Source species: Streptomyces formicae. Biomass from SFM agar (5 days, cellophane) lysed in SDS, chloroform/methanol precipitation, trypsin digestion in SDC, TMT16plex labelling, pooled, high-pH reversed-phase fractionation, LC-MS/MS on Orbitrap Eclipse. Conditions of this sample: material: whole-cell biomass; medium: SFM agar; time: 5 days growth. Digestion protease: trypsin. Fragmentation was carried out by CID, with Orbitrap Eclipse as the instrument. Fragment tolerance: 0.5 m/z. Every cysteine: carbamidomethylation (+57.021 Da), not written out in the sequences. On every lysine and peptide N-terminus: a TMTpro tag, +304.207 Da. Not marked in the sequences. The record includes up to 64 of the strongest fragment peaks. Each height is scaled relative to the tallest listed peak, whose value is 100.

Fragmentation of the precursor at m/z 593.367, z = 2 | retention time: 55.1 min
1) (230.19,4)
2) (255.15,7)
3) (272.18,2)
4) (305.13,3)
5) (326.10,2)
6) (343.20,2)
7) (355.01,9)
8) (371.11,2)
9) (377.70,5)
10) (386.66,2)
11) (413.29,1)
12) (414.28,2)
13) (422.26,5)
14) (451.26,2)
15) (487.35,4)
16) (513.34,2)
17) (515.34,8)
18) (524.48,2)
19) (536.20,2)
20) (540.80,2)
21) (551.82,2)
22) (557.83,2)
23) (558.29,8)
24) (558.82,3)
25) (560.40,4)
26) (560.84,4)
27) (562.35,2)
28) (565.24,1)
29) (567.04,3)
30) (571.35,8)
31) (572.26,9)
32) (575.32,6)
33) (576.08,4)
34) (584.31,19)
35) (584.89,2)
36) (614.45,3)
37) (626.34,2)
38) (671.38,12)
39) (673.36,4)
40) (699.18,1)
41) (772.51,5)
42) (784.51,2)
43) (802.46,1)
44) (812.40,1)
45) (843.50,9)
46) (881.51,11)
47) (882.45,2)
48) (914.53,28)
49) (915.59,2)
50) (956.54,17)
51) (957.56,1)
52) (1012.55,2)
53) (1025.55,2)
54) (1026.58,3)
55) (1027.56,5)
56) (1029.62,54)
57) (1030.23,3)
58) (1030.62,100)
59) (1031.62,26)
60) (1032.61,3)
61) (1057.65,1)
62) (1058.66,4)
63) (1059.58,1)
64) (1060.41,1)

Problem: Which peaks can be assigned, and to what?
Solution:
272.18 → y2 +PR
343.20 → y3 +A
414.28 → y4 +A
513.34 → y5 +V
614.45 → y6 +T
671.38 → y7 +G
784.51 → y8 +I
515.34 → b2 +PI
572.26 → b3 +G
673.36 → b4 +T
772.51 → b5 +V
843.50 → b6 +A
914.53 → b7 +A
255.15 → y2-NH3
487.35 → a2
584.31 → parent-H2O^2
915.59 → b7 13C

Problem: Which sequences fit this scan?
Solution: PIGTVAAPR (prob. 99%)

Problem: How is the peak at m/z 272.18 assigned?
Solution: The signal at m/z 272.18 corresponds to y2, namely the last 2 residues (PR), charge 1+.

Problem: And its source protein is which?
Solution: O-methyltransferase (KY5_6675, A0A291QJR9), residues 321 to 329.

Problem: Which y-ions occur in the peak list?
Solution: y2, y3, y4, y5, y6, y7 and y8.